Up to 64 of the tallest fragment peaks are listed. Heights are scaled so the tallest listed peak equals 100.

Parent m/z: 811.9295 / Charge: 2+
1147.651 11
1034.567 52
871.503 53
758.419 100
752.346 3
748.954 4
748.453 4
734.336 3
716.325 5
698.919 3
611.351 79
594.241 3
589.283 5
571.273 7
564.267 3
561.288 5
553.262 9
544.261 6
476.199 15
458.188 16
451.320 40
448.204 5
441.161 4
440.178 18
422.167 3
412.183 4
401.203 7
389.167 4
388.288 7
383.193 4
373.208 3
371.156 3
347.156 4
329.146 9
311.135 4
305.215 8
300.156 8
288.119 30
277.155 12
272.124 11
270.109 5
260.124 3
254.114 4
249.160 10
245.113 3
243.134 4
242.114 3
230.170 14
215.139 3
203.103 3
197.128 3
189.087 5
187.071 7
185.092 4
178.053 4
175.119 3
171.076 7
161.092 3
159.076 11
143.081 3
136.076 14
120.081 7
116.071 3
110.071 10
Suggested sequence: STTGEIYLFC[+57.0215]K[+304.2071]
How sure: 0.99
Runners-up: none close
Mods: carbamidomethylation on C10 and a TMTpro tag on K11; Molecular formula: C67[13C]7H116N14[15N]2O22S; Monoisotopic mass: 1621.8346 Da; Precursor error: +6.0 ppm; Backbone bonds with an ion: 8 of 10; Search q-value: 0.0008
Marked peaks:
imm(F)	120.081
imm(Y)	136.076
TG internal	159.076
a2	161.092
b2-H2O	171.076
TT-H2O internal	185.092
GE internal	187.071
b2	189.087
TT internal	203.103
EI-CO internal	215.139
TTG-H2O internal	242.114
EI internal	243.134
IY-CO internal	249.160
TTG internal	260.124
TGE-H2O internal	270.109
b3-H2O	272.124
IY internal	277.155
TGE internal	288.119
GEI internal	300.156
tag ion	305.215
b4-H2O	329.146
b4	347.156
TTGE internal	389.167
TGEI internal	401.203
a5	448.204
y1	451.320
b5-H2O	458.188
b5	476.199
a6	561.288
b6-H2O	571.273
b6	589.283
y2	611.351
b7-H2O	734.336
b7	752.346
y3	758.419
y4	871.503
y5	1034.567
y6	1147.651

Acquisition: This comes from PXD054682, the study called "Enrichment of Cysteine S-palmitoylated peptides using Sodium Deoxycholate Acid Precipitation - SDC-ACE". Species listed for the study: Acyrthosiphon pisum and Mus musculus. Carbonate membrane enrichment, NEM blocking of free cysteines, Lys-C/trypsin digestion, TMTpro labelling, SDC acid precipitation, DTT de-palmitoylation and iodoacetamide alkylation, high-pH RP fractionation into 20 fractions; nanoLC C18, Orbitrap Exploris 480, HCD. Experimental condition: material: tissue membrane protein fraction (pooled TMT mix of six tissues); tmt channels: kidney, heart, brain, liver, brown adipose tissue, white adipose tissue (2 replicates each), tissue mixture; extract: SDC-ACE enriched de-palmitoylated peptides; method: TMTpro labelling, high pH RP fractionation, Orbitrap Exploris 480, HCD; fraction: high pH fraction 04. Peptides were produced with trypsin as the protease. Spectra were acquired by HCD fragmentation.